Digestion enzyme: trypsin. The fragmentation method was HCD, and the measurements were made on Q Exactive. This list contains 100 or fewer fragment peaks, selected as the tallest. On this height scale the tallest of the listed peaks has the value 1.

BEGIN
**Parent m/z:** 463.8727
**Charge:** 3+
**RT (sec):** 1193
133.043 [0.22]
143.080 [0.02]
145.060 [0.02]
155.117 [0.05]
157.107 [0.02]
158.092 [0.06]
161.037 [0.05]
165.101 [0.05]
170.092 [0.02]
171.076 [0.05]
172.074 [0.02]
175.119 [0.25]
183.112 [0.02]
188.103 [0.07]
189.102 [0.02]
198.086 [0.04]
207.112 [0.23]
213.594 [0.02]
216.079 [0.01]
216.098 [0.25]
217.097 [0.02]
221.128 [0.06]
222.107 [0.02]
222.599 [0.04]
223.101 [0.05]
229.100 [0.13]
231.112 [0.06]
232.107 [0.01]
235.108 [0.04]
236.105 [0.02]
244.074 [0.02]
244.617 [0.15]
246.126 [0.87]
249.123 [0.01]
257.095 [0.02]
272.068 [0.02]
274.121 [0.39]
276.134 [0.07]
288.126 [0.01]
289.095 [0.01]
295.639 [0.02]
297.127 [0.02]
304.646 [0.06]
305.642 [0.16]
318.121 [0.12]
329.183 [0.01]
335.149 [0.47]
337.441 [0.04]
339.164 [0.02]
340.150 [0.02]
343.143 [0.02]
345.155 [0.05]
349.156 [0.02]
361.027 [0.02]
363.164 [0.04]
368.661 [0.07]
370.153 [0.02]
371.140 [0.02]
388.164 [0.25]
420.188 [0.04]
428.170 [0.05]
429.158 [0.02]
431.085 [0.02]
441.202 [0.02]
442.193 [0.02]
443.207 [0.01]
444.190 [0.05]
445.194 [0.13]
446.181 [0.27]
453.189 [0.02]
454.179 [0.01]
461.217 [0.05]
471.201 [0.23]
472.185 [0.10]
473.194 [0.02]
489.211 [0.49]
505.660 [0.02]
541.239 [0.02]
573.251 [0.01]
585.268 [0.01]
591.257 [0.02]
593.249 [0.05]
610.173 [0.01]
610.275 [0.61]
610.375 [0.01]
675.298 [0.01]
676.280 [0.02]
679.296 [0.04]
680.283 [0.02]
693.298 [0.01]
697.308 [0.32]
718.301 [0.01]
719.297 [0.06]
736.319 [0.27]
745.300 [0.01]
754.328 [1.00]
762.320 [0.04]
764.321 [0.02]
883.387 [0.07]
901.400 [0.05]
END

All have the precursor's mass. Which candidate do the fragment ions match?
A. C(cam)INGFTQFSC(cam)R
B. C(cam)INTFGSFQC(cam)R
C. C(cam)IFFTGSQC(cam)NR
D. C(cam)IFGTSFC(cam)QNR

B

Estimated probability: 99%
Interpreted peaks: 133.04 is a_1; 145.06 is GS internal; 157.11 is y_1-18; 158.09 is y_1-17; 175.12 is y_1; 188.10 is NT-28 internal; 198.09 is NT-18 internal; 207.11 is SF-28 internal; 216.10 is NT internal; 217.10 is SF-18 internal; 221.13 is TF-28 internal; 231.11 is TF-18 internal; 232.11 is y_3^2; 235.11 is SF internal; 246.13 is a_2; 249.12 is TF internal; 274.12 is b_2; 276.13 is FQ internal; 289.10 is QC(cam) internal; 297.13 is y_4-17^2; 305.64 is y_4^2; 318.12 is y_2-17; 329.18 is INT internal; 335.15 is y_2; 340.15 is y_5-18^2; 345.16 is NTF-18 internal; 349.16 is y_5^2; 363.16 is NTF internal; 368.66 is y_6-18^2; 370.15 is b_3-18; 371.14 is b_3-17; 388.16 is b_3; 420.19 is NTFG internal; 442.19 is y_7-18^2; 445.19 is y_3-18; 446.18 is y_3-17; 461.22 is a_4; 471.20 is b_4-18; 472.19 is b_4-17; 489.21 is b_4; 593.25 is y_4-17; 610.28 is y_4; 676.28 is b_6-17; 679.30 is y_5-18; 680.28 is y_5-17; 693.30 is b_6; 697.31 is y_5; 736.32 is y_6-18; 754.33 is y_6; 762.32 is b_7-18; 883.39 is y_7-18; 901.40 is y_7